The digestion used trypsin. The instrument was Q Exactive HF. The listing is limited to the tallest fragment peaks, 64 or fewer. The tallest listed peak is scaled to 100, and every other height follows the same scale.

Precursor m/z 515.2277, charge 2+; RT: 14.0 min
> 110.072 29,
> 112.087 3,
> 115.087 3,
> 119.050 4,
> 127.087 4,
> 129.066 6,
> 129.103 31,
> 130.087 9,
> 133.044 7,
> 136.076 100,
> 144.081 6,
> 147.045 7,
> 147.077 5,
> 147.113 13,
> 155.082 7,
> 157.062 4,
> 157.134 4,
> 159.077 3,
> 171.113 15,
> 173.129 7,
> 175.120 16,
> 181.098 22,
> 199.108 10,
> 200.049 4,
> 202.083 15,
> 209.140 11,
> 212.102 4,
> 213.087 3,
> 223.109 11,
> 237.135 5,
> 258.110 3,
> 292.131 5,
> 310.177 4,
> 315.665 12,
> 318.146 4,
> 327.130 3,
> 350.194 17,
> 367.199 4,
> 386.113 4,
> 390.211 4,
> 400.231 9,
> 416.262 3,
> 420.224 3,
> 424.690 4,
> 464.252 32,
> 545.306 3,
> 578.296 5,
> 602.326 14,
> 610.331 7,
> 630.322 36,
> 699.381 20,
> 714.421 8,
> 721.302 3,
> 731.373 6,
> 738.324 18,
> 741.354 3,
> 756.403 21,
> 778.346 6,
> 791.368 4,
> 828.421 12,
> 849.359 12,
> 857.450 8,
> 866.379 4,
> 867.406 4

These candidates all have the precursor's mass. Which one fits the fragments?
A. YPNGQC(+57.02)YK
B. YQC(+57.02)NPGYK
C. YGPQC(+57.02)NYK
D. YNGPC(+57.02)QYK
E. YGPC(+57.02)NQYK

The peptide is YQC(+57.02)NPGYK (B).

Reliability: 99%
Ion assignments: 147.113 y1 | 310.177 y2 | 367.199 y3 | 464.252 y4 | 578.296 y5 | 738.324 y6 | 866.379 y7 | 292.131 b2 | 129.103 y1-H2O | 130.087 y1-NH3 | 721.302 y6-NH3 | 849.359 y7-NH3 | 318.146 internal PGY | 133.044 Imm-C(cam) | 136.076 Imm-Y